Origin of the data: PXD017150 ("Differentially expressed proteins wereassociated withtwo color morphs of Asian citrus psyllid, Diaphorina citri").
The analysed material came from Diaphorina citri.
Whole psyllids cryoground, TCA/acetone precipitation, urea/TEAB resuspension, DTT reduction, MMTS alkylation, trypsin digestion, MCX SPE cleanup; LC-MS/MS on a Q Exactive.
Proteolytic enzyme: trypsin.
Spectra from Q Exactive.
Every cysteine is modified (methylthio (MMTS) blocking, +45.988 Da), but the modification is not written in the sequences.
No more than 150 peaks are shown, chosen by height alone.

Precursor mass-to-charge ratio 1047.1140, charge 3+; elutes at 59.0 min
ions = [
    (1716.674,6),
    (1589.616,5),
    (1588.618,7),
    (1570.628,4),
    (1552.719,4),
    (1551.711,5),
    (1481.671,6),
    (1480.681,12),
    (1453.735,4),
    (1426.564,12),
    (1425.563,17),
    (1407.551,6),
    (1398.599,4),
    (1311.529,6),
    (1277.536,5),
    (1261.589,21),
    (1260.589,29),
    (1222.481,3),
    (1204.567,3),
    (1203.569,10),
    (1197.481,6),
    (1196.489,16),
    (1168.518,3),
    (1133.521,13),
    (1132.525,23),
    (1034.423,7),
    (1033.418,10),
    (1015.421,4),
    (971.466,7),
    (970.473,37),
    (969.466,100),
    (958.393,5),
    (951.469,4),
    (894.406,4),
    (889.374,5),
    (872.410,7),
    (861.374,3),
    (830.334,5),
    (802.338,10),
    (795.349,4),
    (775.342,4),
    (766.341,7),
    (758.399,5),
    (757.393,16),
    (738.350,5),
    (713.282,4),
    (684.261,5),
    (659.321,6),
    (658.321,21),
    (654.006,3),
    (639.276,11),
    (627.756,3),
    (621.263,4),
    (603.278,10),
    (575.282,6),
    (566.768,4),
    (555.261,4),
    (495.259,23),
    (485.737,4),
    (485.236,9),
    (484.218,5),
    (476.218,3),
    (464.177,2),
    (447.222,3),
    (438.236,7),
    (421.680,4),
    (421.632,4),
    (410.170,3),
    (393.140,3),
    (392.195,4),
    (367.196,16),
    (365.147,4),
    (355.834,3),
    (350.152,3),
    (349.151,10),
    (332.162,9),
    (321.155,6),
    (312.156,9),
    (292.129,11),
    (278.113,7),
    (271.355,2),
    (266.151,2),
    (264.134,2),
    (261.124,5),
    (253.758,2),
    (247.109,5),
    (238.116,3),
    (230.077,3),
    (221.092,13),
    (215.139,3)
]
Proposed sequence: YPAYSGYSSGYN(+0.98)GGYAGYGAYPDVYGAYGK
Match probability: 0.95
PTMs: deamidation on N12
Formula: C147H187N31O47
Mass error: +0.2 ppm
Explained intensity: 81%
Backbone bonds with an ion: 22 of 29
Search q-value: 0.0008
Protein: Keratin-associated protein 19-2-like isoform X1 (LOC103514844, A0A1S4EIP7)
Residues: 124-153
Organism: Diaphorina citri
Precursor neutral mass: 3138.320 Da
Order not shown by the fragments: Y1-P2, Y4-G6, S9-G10, Y28-K30
Matched peaks:
- int(GY), 221.092
- int(N(+0.98)GG), 230.077
- b2, 261.124
- int(GGY), 278.113
- int(GYA), 292.129
- int(PDV), 312.156
- y6-NH3^2+, 321.155
- b3, 332.162
- int(GGYA), 349.151
- int(GGYA) 13C, 350.152
- y3, 367.196
- int(GYN(+0.98)G), 393.140
- y4, 438.236
- y9^2+, 485.236
- y9^2+ 13C, 485.737
- y5, 495.259
- y10^2+, 566.768
- int(PDVYGA), 603.278
- b6-H2O, 621.263
- b6, 639.276
- y6, 658.321
- y6 13C, 659.321
- y7, 757.393
- y7 13C, 758.399
- b7, 802.338
- a8, 861.374
- y8, 872.410
- b8, 889.374
- y9-H2O, 951.469
- b9-H2O, 958.393
- y9, 969.466
- y9 13C, 970.473
- b10-H2O, 1015.421
- b10, 1033.418
- b10 13C, 1034.423
- y10, 1132.525
- y10 13C, 1133.521
- b11, 1196.489
- y11, 1203.569
- y11 13C, 1204.567
- y12, 1260.589
- y12 13C, 1261.589
- b12, 1311.529
- b14-H2O, 1407.551
- b14, 1425.563
- b14 13C, 1426.564
- y14, 1480.681
- y15, 1551.711
- y15 13C, 1552.719
- b15-H2O, 1570.628
- b15, 1588.618
- b15 13C, 1589.616
- b17, 1716.674